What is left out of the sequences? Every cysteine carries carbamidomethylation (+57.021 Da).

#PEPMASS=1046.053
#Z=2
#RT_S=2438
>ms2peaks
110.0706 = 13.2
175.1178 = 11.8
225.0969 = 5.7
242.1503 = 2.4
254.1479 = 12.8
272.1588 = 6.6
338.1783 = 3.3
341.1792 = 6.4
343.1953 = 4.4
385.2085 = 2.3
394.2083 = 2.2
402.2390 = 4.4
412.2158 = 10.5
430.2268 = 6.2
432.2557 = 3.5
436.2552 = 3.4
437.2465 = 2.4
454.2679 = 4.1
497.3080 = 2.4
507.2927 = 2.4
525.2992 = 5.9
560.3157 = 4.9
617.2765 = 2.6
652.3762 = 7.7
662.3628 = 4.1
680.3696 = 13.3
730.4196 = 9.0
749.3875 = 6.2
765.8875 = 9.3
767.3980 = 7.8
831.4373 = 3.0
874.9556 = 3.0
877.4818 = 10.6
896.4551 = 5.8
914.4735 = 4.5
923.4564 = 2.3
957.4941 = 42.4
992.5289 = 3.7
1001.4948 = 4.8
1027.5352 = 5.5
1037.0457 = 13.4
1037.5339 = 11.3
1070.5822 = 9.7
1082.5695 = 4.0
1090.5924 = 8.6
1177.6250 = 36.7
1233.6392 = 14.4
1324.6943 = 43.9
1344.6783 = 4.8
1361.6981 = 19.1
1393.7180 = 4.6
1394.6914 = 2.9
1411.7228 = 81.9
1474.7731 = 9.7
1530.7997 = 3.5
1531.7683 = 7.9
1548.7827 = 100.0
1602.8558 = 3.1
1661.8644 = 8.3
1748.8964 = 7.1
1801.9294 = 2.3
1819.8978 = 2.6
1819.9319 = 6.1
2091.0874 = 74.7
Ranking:
#1 GTLASIHSFSVNFGIQSAVR: near certain, 99%
Modifications: none | Explained intensity: 79% | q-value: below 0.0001 | Protein match: Bone marrow proteoglycan (Prg2, Q61878) | Residues: 132-151 | Organism: Mus musculus
Matched peaks: {"y1": 175.1178, "y4": 432.2557, "y5": 560.3157, "y7": 730.4196, "y8": 877.4818, "y10": 1090.5924, "y11": 1177.6250, "y12": 1324.6943, "y13": 1411.7228, "y14": 1548.7827, "y15": 1661.8644, "y15++": 831.4373, "y16": 1748.8964, "y16++": 874.9556, "y17": 1819.9319, "b3": 272.1588, "b4": 343.1953, "b5": 430.2268, "b7": 680.3696, "b8": 767.3980, "b9": 914.4735, "b10": 1001.4948, "b15": 1531.7683, "y13-H2O": 1393.7180, "y13-NH3": 1394.6914, "y14-H2O++": 765.8875, "y17-H2O": 1801.9294, "b3-H2O": 254.1479, "b5-H2O": 412.2158, "b6-H2O": 525.2992, "b7-H2O": 662.3628, "b8-H2O": 749.3875, "b9-H2O": 896.4551, "a7": 652.3762, "precursor-H2O++": 1037.0457, "precursor-NH3++": 1037.5339, "precursor": 2091.0874, "internal-HS": 225.0969, "internal-IQ": 242.1503, "internal-SIH": 338.1783, "imm H": 110.0706}

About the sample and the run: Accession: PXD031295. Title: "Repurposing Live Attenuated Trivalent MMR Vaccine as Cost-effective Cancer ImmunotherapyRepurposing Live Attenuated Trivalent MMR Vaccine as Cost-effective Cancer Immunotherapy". The material is from Mus musculus. The sample: strain: Hepa 1-6 syngeneic tumor; material: tumor tissue, formalin-fixed paraffin-embedded. Cleaved with trypsin. Analysis was carried out on Orbitrap Exploris 480.